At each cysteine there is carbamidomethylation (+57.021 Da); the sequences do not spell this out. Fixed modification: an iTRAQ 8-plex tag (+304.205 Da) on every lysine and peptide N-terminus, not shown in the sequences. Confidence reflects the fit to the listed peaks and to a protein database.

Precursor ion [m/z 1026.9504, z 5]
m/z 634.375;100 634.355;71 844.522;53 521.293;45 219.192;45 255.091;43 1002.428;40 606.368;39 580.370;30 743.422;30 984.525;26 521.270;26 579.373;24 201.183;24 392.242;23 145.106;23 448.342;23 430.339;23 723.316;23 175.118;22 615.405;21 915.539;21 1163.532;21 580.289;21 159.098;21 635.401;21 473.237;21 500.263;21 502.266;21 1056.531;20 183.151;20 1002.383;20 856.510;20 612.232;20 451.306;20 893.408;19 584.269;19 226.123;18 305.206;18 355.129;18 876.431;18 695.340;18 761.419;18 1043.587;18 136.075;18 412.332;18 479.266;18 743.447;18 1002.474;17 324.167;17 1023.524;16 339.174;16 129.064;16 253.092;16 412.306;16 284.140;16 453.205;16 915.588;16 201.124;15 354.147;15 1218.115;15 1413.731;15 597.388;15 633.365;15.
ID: SEIPIAQENQEILDLVDSSTPLPPWFTEEDLATYGALYEK
Confidence: tentative
Precursor neutral mass: 5129.716 Da
Peaks accounted for: [(136.075, "Imm-Y"), (392.242, "b1"), (521.293, "b2"), (580.370, "y2"), (606.368, "a3"), (634.375, "b3"), (743.422, "y3"), (844.522, "b5"), (856.510, "y4"), (915.539, "b6"), (1023.524, "prec-NH3(5+)"), (1043.587, "b7")]

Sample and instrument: The origin of the sample is Arachis hypogaea. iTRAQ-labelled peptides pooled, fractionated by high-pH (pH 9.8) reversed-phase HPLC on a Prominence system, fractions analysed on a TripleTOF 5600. Experimental condition: run type: fraction series; material: shell; extract: high-pH reversed-phase peptide fraction; itraq channels: mixed treatment conditions. The proteins were cleaved with trypsin. Spectrometer: TripleTOF 5600.